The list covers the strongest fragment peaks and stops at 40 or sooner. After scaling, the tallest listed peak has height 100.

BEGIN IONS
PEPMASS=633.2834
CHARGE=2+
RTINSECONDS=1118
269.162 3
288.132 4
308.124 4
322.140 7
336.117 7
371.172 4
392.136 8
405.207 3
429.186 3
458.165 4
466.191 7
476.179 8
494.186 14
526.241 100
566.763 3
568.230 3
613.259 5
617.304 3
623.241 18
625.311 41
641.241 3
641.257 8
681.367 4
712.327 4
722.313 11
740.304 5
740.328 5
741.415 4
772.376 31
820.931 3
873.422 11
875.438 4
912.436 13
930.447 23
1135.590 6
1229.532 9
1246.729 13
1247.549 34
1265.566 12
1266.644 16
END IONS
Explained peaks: 269.162 = y2 | 429.186 = y3 | 526.241 = y4 | 625.311 = y5 | 772.376 = y6 | 873.422 = y7 | 930.447 = y8 | 336.117 = b3 | 494.186 = b5 | 641.257 = b6 | 740.328 = b7 | 912.436 = y8-H2O | 566.763 = y10-H2O^2 | 476.179 = b5-H2O | 623.241 = b6-H2O | 722.313 = b7-H2O | 308.124 = a3 | 466.191 = a5 | 613.259 = a6 | 712.327 = a7 | 322.140 = internal YGT | 371.172 = internal PC[Carbamidomethyl]L
Peptide matches: {"DGYGTFVPC[Carbamidomethyl]LH": "high"}
Mods: carbamidomethylation on C9
Monoisotopic mass: 1264.5547 Da
Precursor error: -1.9 ppm
Species: Akkermansia muciniphila
Termini: one end was not made by the enzyme
Residues the ladder does not order: D1-Y3, L10-H11

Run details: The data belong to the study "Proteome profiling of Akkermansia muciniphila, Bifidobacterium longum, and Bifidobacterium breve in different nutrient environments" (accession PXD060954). Sample organism: Akkermansia muciniphila ATCC BAA-835. Digestion protease: trypsin. Instrument | timsTOF Pro.